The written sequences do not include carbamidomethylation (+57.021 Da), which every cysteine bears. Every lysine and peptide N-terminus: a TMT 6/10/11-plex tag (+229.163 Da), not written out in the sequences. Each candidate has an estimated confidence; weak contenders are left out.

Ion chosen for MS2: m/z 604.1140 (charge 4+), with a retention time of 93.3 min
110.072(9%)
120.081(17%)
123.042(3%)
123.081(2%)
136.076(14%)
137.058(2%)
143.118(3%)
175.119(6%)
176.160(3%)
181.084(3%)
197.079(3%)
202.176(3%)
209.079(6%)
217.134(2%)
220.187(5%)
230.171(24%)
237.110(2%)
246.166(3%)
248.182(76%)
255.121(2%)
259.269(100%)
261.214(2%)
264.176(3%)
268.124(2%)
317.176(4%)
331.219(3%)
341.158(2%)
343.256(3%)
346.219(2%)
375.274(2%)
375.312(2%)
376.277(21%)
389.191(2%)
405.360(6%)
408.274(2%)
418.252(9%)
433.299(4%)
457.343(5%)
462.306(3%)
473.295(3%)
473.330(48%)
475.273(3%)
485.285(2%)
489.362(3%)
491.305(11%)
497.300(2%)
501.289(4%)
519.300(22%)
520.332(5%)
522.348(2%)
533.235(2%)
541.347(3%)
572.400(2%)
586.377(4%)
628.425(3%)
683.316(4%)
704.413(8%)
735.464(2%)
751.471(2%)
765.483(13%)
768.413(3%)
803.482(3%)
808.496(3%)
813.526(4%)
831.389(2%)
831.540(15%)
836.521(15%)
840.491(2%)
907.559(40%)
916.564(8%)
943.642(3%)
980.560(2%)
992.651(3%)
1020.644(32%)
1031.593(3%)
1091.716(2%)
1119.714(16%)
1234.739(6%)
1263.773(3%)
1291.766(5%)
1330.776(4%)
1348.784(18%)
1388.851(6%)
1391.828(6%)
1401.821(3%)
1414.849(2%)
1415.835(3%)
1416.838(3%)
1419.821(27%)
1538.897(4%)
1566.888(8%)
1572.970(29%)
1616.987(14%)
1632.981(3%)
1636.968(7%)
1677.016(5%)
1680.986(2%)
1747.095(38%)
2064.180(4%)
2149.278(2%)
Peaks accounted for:
  110.07 imm H
  120.08 imm F
  136.08 imm Y
  230.17 intact tag
  343.26 b1
  376.28 y1
  473.33 y2
  572.40 y3
  628.43 b4
  735.46 y4
  765.48 b5
  836.52 b6
  907.56 b7
  992.65 a8
  1020.64 b8
  1091.72 a9
  1119.71 b9
  1330.78 b12-NH3
  1401.82 b13-NH3
Proposed peptides:
  LTALHAALVNGGAFLYVPK | 99%
Modified residues: only the fixed ones
Formula: C109[13C]8H187N25[15N]2O27
Theoretical neutral mass: 2412.4299 Da
Precursor error: -1.2 ppm
Explained intensity: 31%
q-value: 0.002
Protein: Iron-sulfur cluster assembly protein SufD (sufD, O32165)
Location: 146-164
Stretches of unproven order: T2-L4, N10-L15

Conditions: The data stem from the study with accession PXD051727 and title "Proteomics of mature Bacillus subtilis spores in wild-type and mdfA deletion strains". The biological source of the sample is Bacillus subtilis PY79. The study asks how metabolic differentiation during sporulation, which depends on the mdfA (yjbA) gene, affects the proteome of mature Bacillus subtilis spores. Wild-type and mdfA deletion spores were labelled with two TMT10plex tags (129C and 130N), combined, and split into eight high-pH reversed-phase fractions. Enzyme: trypsin. The spectra were recorded on Orbitrap Fusion.